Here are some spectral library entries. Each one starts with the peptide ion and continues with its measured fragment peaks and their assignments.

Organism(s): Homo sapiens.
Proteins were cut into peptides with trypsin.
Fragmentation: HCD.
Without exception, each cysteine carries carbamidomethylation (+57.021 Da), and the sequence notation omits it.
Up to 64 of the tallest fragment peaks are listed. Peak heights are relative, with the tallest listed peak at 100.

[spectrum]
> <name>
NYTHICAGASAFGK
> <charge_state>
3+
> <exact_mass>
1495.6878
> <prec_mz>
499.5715
- 101.072; 12.4
- 102.056; 15.1
- 110.072; 84.4 (immonium H)
- 120.081; 76.6 (immonium F)
- 129.067; 11.4
- 129.103; 75.5 (y1-H2O)
- 130.087; 26.8 (y1-NH3)
- 133.044; 12.9 (immonium C(cam))
- 136.076; 64.6 (immonium Y)
- 147.113; 39.4 (y1)
- 166.062; 10.8
- 175.120; 35.5
- 183.113; 18.7
- 199.181; 23.3
- 200.140; 54.4
- 201.124; 100.0
- 204.135; 29.6 (y2)
- 211.181; 21.2
- 227.176; 10.7
- 228.134; 12.7
- 229.118; 16.4
- 237.136; 23.0
- 239.115; 30.0
- 239.176; 16.6
- 240.136; 12.6
- 250.119; 38.3 (a2)
- 262.152; 27.8
- 267.149; 10.4
- 271.150; 13.0
- 272.172; 43.9
- 274.188; 13.6
- 344.146; 19.5
- 351.205; 29.1 (y3)
- 352.202; 12.4 (int. THI)
- 368.218; 12.5
- 385.207; 16.1
- 410.896; 10.8
- 422.241; 15.3 (y4)
- 434.199; 16.4
- 482.253; 14.1
- 486.750; 36.7
- 490.271; 14.4
- 505.793; 31.2
- 509.274; 39.3 (y5)
- 540.289; 17.6
- 541.292; 21.0
- 545.229; 11.7
- 548.699; 13.2
- 556.321; 15.5
- 574.335; 19.5
- 580.315; 15.4 (y6)
- 582.278; 14.1
- 610.298; 13.5 (y12^2)
- 618.266; 12.7
- 637.333; 31.0 (y7)
- 654.378; 10.9
- 708.372; 15.0 (y8)
- 721.405; 18.4
- 768.404; 13.2
- 769.407; 39.4
- 770.306; 26.6
- 772.425; 23.0
- 868.401; 17.3 (y9)
- 981.489; 13.8 (y10)
Posterior probability: 0.99